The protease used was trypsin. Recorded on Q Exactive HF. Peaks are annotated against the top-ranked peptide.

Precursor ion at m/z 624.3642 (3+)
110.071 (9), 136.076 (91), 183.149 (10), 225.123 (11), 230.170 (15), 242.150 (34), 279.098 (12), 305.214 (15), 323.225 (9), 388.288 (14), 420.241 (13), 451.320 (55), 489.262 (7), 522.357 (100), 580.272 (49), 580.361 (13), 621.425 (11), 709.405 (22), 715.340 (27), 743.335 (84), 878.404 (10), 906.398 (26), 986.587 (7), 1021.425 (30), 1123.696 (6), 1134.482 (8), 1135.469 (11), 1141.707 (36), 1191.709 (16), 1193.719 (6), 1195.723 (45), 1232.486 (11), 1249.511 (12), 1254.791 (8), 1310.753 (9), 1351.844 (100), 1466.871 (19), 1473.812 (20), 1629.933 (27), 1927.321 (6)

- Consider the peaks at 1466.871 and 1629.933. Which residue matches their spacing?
  It works out to 163.062, which fits tyrosine (Y) (residue mass 163.063).

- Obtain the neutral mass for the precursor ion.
  1870.071 Da; that is (m/z − 1.00728) times 3.

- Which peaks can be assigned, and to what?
  451.320 -> y1, 580.361 -> y2, 709.405 -> y3, 1141.707 -> y4, 1254.791 -> y5, 1351.844 -> y6, 1466.871 -> y7, 1629.933 -> y8, 242.150 -> b2, 1123.696 -> y4-H2O, 225.123 -> b2-NH3, 279.098 -> YD internal, 136.076 -> Imm-Y, 305.214 -> whole tag

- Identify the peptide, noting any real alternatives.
  IQYDPIK(tmtpro)EEK(tmtpro)
Reliability: high, 99%

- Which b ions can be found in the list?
  b2.

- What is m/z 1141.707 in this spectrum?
  That's y4 at m/z 1141.707, in other words the last 4 residues (KEEK), charge 1+.